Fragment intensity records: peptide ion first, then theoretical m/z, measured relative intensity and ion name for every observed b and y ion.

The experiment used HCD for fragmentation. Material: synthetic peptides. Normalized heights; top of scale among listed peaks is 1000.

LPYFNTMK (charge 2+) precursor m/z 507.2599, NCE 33
803.376 [1000] y6,
450.718 [799] y7++,
640.312 [764] y5,
211.144 [418] b2,
147.113 [416] y1,
900.428 [411] y7,
493.244 [210] y4,
379.201 [143] y3,
278.153 [110] y2,
736.366 [31] b6,
374.207 [31] b3,
402.191 [30] y6++

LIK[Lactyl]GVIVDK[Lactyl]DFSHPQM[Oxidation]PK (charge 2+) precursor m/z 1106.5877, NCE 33
616.312 [1000] y5,
427.292 [478] b3,
1516.710 [474] y12,
583.381 [473] b5,
484.313 [385] b4,
1417.642 [378] y11,
1629.794 [325] y13,
993.504 [227] y16++,
244.166 [225] y2,
1302.615 [222] y10,
987.472 [200] y8,
1785.884 [196] y15,
1102.499 [180] y9,
391.201 [125] y3,
696.465 [117] b6,
753.371 [116] y6,
840.403 [94] y7,
227.175 [91] b2,
1728.863 [88] y14,
519.260 [62] y4,
147.113 [53] y1

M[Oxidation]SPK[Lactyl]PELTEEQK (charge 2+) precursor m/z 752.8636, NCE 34
973.484 [1000] y8,
1270.652 [216] y10,
635.830 [176] y10++,
235.075 [161] b2,
147.113 [121] y1,
634.304 [103] y5,
747.388 [88] y6,
275.171 [77] y2,
533.257 [58] y4,
532.244 [46] b4,
1173.600 [43] y9,
587.304 [34] y9++,
487.245 [32] y8++,
1357.685 [29] y11,
404.214 [26] y3,
332.127 [22] b3

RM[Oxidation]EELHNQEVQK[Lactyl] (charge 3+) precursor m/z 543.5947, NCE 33
527.740 [1000] b8++,
110.071 [638] y1++,
675.313 [468] b5,
562.229 [315] b4,
463.711 [308] b7++,
817.405 [305] y6,
406.690 [241] b6++,
477.736 [240] y7++,
534.278 [149] y8++,
812.372 [116] b6,
592.262 [98] b9++,
703.362 [89] y5,
433.186 [74] b3,
954.464 [43] y7,
926.415 [41] b7

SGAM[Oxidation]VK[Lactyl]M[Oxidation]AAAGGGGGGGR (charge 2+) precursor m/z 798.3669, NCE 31
645.306 [1000] y9,
363.133 [889] b4,
934.416 [846] y12,
574.269 [807] y8,
716.343 [794] y10,
787.381 [724] y11,
216.098 [559] b3,
1134.532 [537] y13,
517.248 [238] y7,
462.202 [224] b5,
662.318 [187] b6,
567.770 [143] y13++,
1233.600 [138] y14,
460.226 [134] y6,
145.061 [113] b2,
175.119 [106] y1,
880.390 [102] b8,
690.822 [70] y15++,
346.183 [68] y4,
403.205 [59] y5,
289.162 [57] y3,
617.304 [50] y14++,
951.427 [34] b9,
597.268 [28] b13++,
726.340 [25] y16++,
1136.507 [23] b12,
232.140 [18] y2,
467.712 [15] y12++,
809.353 [7] b7

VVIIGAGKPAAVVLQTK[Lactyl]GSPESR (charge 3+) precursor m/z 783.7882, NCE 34
632.300 [1000] y6,
933.464 [986] y8,
1061.522 [806] y9,
199.144 [793] b2,
175.119 [747] y1,
488.246 [596] y4,
832.416 [559] y7,
312.228 [492] b3,
1174.606 [399] y10,
977.614 [329] b11,
262.151 [283] y2,
1076.683 [262] b12,
575.278 [235] y5,
1175.751 [224] b13,
1611.870 [218] y15,
391.194 [158] y3,
1273.675 [156] y11,
489.311 [132] b11++,
425.312 [106] b4

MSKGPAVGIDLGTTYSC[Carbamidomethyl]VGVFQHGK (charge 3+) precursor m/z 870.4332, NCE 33
772.410 [1000] y7,
1118.541 [831] y10,
616.320 [704] y5,
1540.721 [650] y14,
969.973 [586] y18++,
341.193 [512] y3,
1281.604 [496] y11,
1103.552 [482] y21++,
1132.062 [410] y22++,
1382.652 [409] y12,
871.478 [402] y8,
1031.509 [330] y9,
1483.700 [276] y13,
1019.507 [242] y19++,
469.252 [216] y4,
770.864 [211] y14++,
204.134 [207] y2,
1768.832 [204] y16,
884.920 [179] y16++,
827.406 [177] y15++,
1653.805 [156] y15,
715.389 [143] y6,
941.462 [120] y17++,
1938.938 [87] y18,
1055.025 [83] y20++,
535.289 [71] b11++,
559.774 [71] y10++,
691.830 [71] y12++,
742.354 [71] y13++,
147.113 [62] y1,
641.306 [59] y11++,
516.258 [38] y9++,
386.709 [37] y7++,
1881.916 [29] y17,
436.243 [28] y8++